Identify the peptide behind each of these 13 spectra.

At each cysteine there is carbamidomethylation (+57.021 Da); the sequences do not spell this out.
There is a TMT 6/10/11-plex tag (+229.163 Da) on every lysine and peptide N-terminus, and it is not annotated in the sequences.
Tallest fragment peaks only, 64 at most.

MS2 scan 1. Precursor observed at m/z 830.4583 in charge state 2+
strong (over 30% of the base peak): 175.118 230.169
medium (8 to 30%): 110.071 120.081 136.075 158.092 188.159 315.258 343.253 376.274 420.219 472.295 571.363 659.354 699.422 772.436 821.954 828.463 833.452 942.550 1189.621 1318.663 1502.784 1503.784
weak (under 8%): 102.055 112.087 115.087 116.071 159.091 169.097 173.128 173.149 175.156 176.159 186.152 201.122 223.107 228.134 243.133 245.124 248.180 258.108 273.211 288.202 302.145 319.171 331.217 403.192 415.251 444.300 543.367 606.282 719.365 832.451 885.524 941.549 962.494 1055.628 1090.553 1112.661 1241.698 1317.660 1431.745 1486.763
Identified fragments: 102.055 immonium E, 112.087 immonium R-NH3, 158.092 y1-NH3+, 175.118 y1+, 230.169 cleaved tag, 245.124 y2-NH3+, 302.145 y3-NH3+, 315.258 a1+, 319.171 y3+, 343.253 b1+, 403.192 y4-NH3+, 420.219 y4+, 444.300 a2+, 472.295 b2+, 543.367 a3+, 571.363 b3+, 606.282 y6+, 699.422 b4+, 719.365 y7+, 828.463 b5+, 832.451 y8+, 941.549 b6+, 1317.660 y12+
ID: IEVQELLGETGSR
Confidence: 0.99
Alternatives: none found
PTMs: only the fixed ones; Chemical formula: C68[13C]4H123N18[15N]O25; Error: -1.3 ppm; Share of listed intensity explained: 52%

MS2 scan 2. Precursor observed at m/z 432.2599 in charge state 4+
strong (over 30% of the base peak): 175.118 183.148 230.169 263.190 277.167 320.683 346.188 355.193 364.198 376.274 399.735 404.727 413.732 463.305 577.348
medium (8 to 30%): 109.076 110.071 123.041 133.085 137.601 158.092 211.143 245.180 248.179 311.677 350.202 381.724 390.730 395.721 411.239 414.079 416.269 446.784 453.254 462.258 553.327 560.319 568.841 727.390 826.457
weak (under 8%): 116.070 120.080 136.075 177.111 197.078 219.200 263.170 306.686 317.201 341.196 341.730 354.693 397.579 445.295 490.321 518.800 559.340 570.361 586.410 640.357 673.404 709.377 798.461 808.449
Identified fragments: 110.071 immonium H, 183.148 int(PL-CO), 211.143 int(PL), 230.169 cleaved tag, 277.167 b3++, 311.677 b4-H2O++, 317.201 b1+, 320.683 b4++, 355.193 b5-H2O++, 364.198 b5++, 376.274 y1+, 404.727 b6-H2O++, 413.732 b6++, 416.269 b2+, 445.295 y2-H2O+, 453.254 b7-H2O++, 462.258 b7++, 463.305 y2+, 518.800 b8++, 553.327 b3+, 559.340 y3-H2O+, 560.319 y3-NH3+, 577.348 y3+, 640.357 b4+, 673.404 y4-NH3+, 709.377 b5-H2O+, 727.390 b5+, 798.461 a6+, 808.449 b6-H2O+, 826.457 b6+
ID: SVHSSVPLLNSK
Confidence: 0.99
Alternatives: none found
PTMs: only the fixed ones; Chemical formula: C71[13C]8H134N18[15N]2O22; Error: -5.0 ppm; Share of listed intensity explained: 62%

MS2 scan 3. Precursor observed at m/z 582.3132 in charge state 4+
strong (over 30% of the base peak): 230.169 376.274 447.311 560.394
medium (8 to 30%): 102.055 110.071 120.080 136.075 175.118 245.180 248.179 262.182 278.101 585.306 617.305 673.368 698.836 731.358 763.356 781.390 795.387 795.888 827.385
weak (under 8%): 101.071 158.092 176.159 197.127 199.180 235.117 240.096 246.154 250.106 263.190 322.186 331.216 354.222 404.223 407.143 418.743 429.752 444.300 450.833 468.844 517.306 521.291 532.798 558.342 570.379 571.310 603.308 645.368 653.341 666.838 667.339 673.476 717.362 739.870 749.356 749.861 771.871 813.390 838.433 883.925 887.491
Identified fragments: 101.071 immonium Q, 102.055 immonium E, 136.075 immonium Y, 230.169 cleaved tag, 331.216 b1+, 376.274 y1+, 444.300 b2+, 447.311 y2+, 558.342 b3+, 560.394 y3+, 617.305 b8++, 673.368 b4+, 673.476 y4+, 698.836 b9++, 763.356 b10++, 827.385 b11++, 883.925 b12++
ID: TLNDM[+15.9949]RQEYEQLIAK
Confidence: 0.99
Alternatives: none found
PTMs: oxidation on M5; Chemical formula: C95[13C]8H170N24[15N]2O32S; Error: -7.2 ppm; Share of listed intensity explained: 53%

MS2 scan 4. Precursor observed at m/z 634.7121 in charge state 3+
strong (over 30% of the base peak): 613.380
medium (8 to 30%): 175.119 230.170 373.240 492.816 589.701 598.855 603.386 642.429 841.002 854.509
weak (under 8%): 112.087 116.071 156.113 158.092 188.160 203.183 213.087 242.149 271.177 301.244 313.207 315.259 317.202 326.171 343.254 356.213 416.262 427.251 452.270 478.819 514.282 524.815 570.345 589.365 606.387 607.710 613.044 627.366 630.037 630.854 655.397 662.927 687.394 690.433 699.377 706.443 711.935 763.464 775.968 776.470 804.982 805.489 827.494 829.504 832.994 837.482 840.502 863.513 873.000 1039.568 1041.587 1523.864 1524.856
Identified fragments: 112.087 immonium R-NH3, 158.092 y1-NH3+, 175.119 y1+, 230.170 cleaved tag, 271.177 y2-NH3+, 313.207 y5-NH3++, 326.171 int(PDL), 416.262 y3+, 427.251 b2-CH4SO+, 514.282 b3-CH4SO+, 524.815 b5++, 570.345 int(KPD), 606.387 y8++, 613.380 p-CH4SO+++, 627.366 b4-CH4SO+, 630.854 b7++, 642.429 y5+, 662.927 y9++, 687.394 b8++, 706.443 y10++, 763.464 y11++, 837.482 y7-NH3+, 854.509 y7+
ID: M[+15.9949]NSIKPDLIQLR
Confidence: 0.99
Alternatives: none found
PTMs: oxidation on M1; Chemical formula: C78[13C]8H150N20[15N]2O23S; Error: -1.5 ppm; Share of listed intensity explained: 50%

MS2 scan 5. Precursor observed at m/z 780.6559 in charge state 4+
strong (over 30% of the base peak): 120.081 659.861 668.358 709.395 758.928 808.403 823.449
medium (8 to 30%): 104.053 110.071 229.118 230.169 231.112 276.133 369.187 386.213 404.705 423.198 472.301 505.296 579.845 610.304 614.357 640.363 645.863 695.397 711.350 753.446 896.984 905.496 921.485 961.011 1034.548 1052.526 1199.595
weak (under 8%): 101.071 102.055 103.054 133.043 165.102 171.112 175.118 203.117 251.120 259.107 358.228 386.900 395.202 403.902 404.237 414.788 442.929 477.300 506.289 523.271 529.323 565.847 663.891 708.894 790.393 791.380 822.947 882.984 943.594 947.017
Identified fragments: 101.071 immonium Q, 102.055 immonium E, 104.053 immonium M, 110.071 immonium H, 120.081 immonium F, 133.043 immonium C(cam), 175.118 y1+, 229.118 int(VE), 230.169 cleaved tag, 276.133 int(FQ), 358.228 b1+, 369.187 y3-NH3+, 386.213 y3+, 404.705 y7++, 414.788 b3++, 423.198 int(FQF), 472.301 b4++, 523.271 y4+, 529.323 b5++, 579.845 b6++, 610.304 y5+, 659.861 b7++, 709.395 b8++, 711.350 y6+, 758.928 b9++, 790.393 y7-H2O+, 791.380 y7-NH3+, 808.403 y7+, 823.449 b10++, 896.984 b11++, 921.485 y8+, 943.594 b4+, 961.011 b12++, 1034.548 b13++, 1052.526 y9+, 1199.595 y10+
ID: QLKDNTCVVEFQFMLPTSHPNR
Confidence: 0.99
Alternatives: none found
PTMs: only the fixed ones; Chemical formula: C132[13C]8H221N35[15N]2O39S2; Error: -4.9 ppm; Share of listed intensity explained: 76%

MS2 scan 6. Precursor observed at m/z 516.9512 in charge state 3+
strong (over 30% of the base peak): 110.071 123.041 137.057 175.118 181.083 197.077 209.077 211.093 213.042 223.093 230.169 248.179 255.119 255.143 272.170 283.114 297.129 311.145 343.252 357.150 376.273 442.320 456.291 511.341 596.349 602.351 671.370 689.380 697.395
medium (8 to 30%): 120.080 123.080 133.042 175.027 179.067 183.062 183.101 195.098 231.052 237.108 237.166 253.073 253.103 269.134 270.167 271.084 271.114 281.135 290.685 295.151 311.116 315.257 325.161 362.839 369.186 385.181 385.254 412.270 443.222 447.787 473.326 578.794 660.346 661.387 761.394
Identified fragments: 133.042 immonium C(cam), 175.118 y1+, 230.169 cleaved tag, 255.143 y2-NH3+, 272.170 y2+, 315.257 a1+, 343.252 b1+, 385.254 y3+, 442.320 b2+, 456.291 y4+, 596.349 y6-CH4SO+, 602.351 b3+, 660.346 y6+, 661.387 a4+, 671.370 b4-H2O+, 689.380 b4+, 697.395 y7-CH4SO+, 761.394 y7+
ID: LVCSVTGM[+15.9949]ALPR
Confidence: 0.99
Alternatives: none found
PTMs: oxidation on M8; Chemical formula: C63[13C]4H118N17[15N]O19S2; Error: -3.2 ppm; Share of listed intensity explained: 35%

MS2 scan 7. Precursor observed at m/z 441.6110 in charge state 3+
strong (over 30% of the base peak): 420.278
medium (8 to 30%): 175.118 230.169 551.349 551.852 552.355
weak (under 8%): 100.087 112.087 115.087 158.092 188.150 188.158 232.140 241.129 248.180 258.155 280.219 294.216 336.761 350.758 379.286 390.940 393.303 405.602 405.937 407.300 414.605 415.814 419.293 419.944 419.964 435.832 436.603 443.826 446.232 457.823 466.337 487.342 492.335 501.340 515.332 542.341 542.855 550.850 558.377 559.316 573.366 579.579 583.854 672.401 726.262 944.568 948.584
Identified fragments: 112.087 immonium R-NH3, 158.092 y1-NH3+, 175.118 y1+, 230.169 cleaved tag, 258.155 y2-CH4SO+, 294.216 b1++, 350.758 b2++, 407.300 b3++, 420.278 p-CH4SO+++, 446.232 y4-CH4SO+, 457.823 b4++, 492.335 b5-H2O++, 501.340 b5++, 559.316 y5-CH4SO+, 672.401 y6-CH4SO+
ID: KLITSM[+15.9949]R
Confidence: 0.90
Alternatives: none found
PTMs: oxidation on M6; Chemical formula: C52[13C]8H109N13[15N]2O15S; Error: -3.4 ppm; Share of listed intensity explained: 51%

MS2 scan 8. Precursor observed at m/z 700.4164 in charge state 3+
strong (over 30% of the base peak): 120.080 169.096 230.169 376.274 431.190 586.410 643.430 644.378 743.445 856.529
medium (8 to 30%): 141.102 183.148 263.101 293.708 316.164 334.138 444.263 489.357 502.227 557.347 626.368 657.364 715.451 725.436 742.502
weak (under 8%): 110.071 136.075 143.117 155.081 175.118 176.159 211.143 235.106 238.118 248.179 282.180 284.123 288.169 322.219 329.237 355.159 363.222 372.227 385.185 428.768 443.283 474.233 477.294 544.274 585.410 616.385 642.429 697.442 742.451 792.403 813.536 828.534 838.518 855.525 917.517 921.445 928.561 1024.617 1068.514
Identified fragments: 120.080 immonium F, 141.102 int(PA-CO), 155.081 int(GP), 169.096 int(PA), 183.148 int(LP-CO), 211.143 int(LP), 230.169 cleaved tag, 235.106 int(FD-CO), 263.101 int(FD), 282.180 int(LPA), 293.708 y3++, 316.164 int(PAF), 322.219 y4++, 329.237 b1+, 334.138 int(AFD), 376.274 y1+, 431.190 int(PAFD), 444.263 b2+, 489.357 y2+, 502.227 int(PAFDA), 557.347 b3+, 586.410 y3+, 616.385 a4+, 626.368 b4-H2O+, 643.430 y4+, 644.378 b4+, 715.451 a5+, 725.436 b5-H2O+, 742.502 y5+, 743.445 b5+, 813.536 y6+, 828.534 a6+, 838.518 b6-H2O+, 856.529 b6+, 928.561 y7+, 1024.617 b8+
ID: VDLSVLPAFDAVGPLK
Confidence: 0.99
Alternatives: none found
PTMs: only the fixed ones; Chemical formula: C93[13C]8H165N19[15N]2O26; Error: -8.1 ppm; Share of listed intensity explained: 90%

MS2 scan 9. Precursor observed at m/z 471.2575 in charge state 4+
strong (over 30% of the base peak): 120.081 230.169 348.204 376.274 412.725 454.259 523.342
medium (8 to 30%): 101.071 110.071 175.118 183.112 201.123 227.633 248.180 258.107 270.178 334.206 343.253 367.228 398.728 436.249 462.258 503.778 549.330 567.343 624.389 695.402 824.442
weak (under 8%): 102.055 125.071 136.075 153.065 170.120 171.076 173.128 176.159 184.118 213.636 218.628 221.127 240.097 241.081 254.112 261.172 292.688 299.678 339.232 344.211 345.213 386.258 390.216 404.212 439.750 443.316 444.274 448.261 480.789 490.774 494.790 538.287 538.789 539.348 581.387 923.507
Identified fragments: 101.071 immonium Q, 102.055 immonium E, 110.071 immonium H, 120.081 immonium F, 173.128 int(SL-CO), 183.112 int(SL-H2O), 184.118 b1++, 201.123 int(SL), 218.628 b2-H2O++, 227.633 b2++, 230.169 cleaved tag, 240.097 int(QE-H2O), 258.107 int(QE), 339.232 a1+, 348.204 b4++, 367.228 b1+, 376.274 y1+, 404.212 b5-NH3++, 412.725 b5++, 436.249 b2-H2O+, 454.259 b2+, 462.258 b6++, 503.778 b7-H2O++, 523.342 y2+, 539.348 a3+, 549.330 b3-H2O+, 567.343 b3+, 624.389 y3+, 695.402 b4+, 824.442 b5+, 923.507 b6+
ID: HSLQEVTSM[+15.9949]TFK
Confidence: 0.99
Alternatives: none found
PTMs: oxidation on M9; Chemical formula: C77[13C]8H138N18[15N]2O25S; Error: -3.3 ppm; Share of listed intensity explained: 74%

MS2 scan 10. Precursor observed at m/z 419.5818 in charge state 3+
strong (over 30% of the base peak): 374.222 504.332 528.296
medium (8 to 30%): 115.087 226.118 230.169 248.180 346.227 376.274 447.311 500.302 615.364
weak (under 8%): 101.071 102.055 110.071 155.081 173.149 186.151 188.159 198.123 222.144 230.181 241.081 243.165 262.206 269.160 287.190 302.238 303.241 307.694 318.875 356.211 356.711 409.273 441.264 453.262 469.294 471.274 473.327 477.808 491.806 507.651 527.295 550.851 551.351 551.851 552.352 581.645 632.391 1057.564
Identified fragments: 101.071 immonium Q, 155.081 int(PG), 198.123 int(PQ-CO), 226.118 int(PQ), 230.169 cleaved tag, 287.190 b1+, 346.227 a2+, 356.211 b2-H2O+, 356.711 y5-NH3++, 374.222 b2+, 376.274 y1+, 447.311 y2+, 453.262 b3-H2O+, 471.274 b3+, 500.302 a4+, 504.332 y3+, 528.296 b4+, 615.364 y4-NH3+, 632.391 y4+
ID: GSPGPQGAK
Confidence: 0.99
Alternatives: none found
PTMs: only the fixed ones; Chemical formula: C49[13C]8H95N13[15N]2O16; Error: -4.3 ppm; Share of listed intensity explained: 76%

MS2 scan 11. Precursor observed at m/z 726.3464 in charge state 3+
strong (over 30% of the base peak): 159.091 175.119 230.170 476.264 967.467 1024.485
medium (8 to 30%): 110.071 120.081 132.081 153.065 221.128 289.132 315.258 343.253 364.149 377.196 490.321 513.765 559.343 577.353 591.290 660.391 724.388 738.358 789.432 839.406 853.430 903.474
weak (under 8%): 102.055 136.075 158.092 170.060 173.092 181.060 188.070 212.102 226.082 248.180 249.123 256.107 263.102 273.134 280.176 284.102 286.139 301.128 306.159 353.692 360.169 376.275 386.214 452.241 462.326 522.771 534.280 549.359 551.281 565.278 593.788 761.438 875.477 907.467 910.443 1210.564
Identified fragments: 102.055 immonium E, 120.081 immonium F, 158.092 y1-NH3+, 159.091 immonium W, 173.092 int(AT), 175.119 y1+, 221.128 int(TF-CO), 230.170 cleaved tag, 249.123 int(TF), 263.102 int(FD), 273.134 int(NW-CO), 286.139 int(DVA), 289.132 y2-NH3+, 301.128 int(NW), 306.159 y2+, 315.258 a1+, 343.253 b1+, 360.169 y3-NH3+, 364.149 int(TFD), 377.196 y3+, 462.326 a2+, 476.264 y4+, 490.321 b2+, 549.359 a3+, 559.343 b3-H2O+, 577.353 b3+, 591.290 y5+, 660.391 b4-CH4SO+, 724.388 b4+, 738.358 y6+, 789.432 b5-CH4SO+, 839.406 y7+, 853.430 b5+, 903.474 b6-CH4SO+, 910.443 y8+, 967.467 b6+, 1024.485 y10+, 1210.564 b8+
ID: LFSM[+15.9949]ENWGGATFDVAMR
Confidence: 0.99
Alternatives: none found
PTMs: oxidation on M4; Chemical formula: C94[13C]4H146N23[15N]O28S2; Error: -5.1 ppm; Share of listed intensity explained: 81%

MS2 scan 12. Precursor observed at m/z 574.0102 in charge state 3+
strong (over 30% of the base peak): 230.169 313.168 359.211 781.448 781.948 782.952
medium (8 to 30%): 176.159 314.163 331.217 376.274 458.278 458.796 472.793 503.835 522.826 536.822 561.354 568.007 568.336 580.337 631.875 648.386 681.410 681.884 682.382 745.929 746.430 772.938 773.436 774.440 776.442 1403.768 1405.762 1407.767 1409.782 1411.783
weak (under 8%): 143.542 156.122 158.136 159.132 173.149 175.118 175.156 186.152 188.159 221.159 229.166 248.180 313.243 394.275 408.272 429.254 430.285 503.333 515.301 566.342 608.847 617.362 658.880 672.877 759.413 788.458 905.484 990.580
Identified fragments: 230.169 cleaved tag, 331.217 a1+, 359.211 b1+, 376.274 y1+, 408.272 b3++, 430.285 a2+, 458.278 b2+, 472.793 b4++, 536.822 b5++, 561.354 y3+, 568.007 p-H2O+++, 568.336 p-NH3+++, 580.337 b6++, 608.847 b7++, 631.875 y7++, 648.386 y4+, 672.877 b8++, 681.410 y8++, 759.413 y5-NH3+, 776.442 y5+, 905.484 y6+
ID: EVKEQSGQK
Confidence: 0.99
Alternatives: none found
PTMs: only the fixed ones; Chemical formula: C66[13C]12H133N16[15N]3O23; Error: -2.8 ppm; Share of listed intensity explained: 39%

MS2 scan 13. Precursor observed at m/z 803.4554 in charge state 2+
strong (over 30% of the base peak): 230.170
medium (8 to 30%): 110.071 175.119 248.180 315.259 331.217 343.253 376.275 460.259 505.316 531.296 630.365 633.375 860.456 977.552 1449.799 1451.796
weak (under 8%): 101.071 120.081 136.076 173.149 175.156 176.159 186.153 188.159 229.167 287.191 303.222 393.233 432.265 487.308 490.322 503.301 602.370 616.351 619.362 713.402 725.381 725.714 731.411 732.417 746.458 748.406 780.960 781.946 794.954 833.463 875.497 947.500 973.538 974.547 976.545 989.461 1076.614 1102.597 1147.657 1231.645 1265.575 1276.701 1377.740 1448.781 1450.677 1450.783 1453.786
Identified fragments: 101.071 immonium Q, 230.170 cleaved tag, 303.222 a1+, 331.217 b1+, 376.275 y1+, 432.265 a2+, 460.259 b2+, 487.308 y2-H2O+, 503.301 a3+, 505.316 y2+, 531.296 b3+, 602.370 a4+, 616.351 y3-NH3+, 630.365 b4+, 633.375 y3+, 713.402 b5-H2O+, 731.411 b5+, 746.458 y4+, 860.456 b6+, 875.497 y5+, 973.538 b7+, 976.545 y6+
ID: TEAVTEIQEK
Confidence: 0.99
Alternatives: none found
PTMs: only the fixed ones; Chemical formula: C64[13C]8H122N14[15N]2O24; Error: -4.0 ppm; Share of listed intensity explained: 55%

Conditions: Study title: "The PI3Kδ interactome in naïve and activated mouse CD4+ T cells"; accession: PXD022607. Source species: Mus musculus. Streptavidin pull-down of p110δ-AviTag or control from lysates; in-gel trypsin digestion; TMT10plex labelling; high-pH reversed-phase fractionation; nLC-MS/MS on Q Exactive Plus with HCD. Sample details: material: CD4+ T cell blasts; extract: streptavidin affinity purification; mixed: p110δ-AviTag vs control pull-down, unstimulated vs TCR-stimulated. Peptides were produced with trypsin as the protease. Spectra were recorded on Q Exactive Plus using HCD fragmentation.